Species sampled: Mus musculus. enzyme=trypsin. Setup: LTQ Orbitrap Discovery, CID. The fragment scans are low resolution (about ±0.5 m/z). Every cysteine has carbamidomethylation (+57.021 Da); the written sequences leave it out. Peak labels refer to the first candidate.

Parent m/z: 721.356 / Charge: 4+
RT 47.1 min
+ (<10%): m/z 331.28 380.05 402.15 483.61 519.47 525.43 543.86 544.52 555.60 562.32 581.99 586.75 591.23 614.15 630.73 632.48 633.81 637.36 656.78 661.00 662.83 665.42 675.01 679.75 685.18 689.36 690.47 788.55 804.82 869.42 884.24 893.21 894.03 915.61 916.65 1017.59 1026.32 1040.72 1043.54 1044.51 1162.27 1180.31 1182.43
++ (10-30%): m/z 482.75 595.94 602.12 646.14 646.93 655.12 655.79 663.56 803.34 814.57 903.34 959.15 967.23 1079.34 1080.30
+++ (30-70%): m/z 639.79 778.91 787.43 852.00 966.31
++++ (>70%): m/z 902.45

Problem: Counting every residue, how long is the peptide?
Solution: It contains 24 residues.

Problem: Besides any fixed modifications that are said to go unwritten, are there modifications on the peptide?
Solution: No modifications to list.

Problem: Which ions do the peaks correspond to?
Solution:
y5: 661.00
y12(3+): 482.75
y13(2+): 787.43
y13(3+): 525.43
y14(2+): 852.00
y15(3+): 602.12
y16(2+): 959.15
y16(3+): 639.79
b7: 803.34
b7(2+): 402.15
b8: 966.31
b9: 1079.34
b10: 1180.31
b11(2+): 655.12
y7-18: 884.24
y7 or y15(2+): 902.45
b8 13C: 967.23
b9 13C: 1080.30

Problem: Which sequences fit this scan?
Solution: KLEFDGLYITEQPSEDDIKGQWDR
Confidence in the match: very high

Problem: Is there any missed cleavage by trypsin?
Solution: 2 left uncut: after K1 and K19.

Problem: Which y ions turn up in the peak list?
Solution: y5, y12, y13, y14, y15 and y16.

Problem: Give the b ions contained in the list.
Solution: b7, b8, b9, b10 and b11.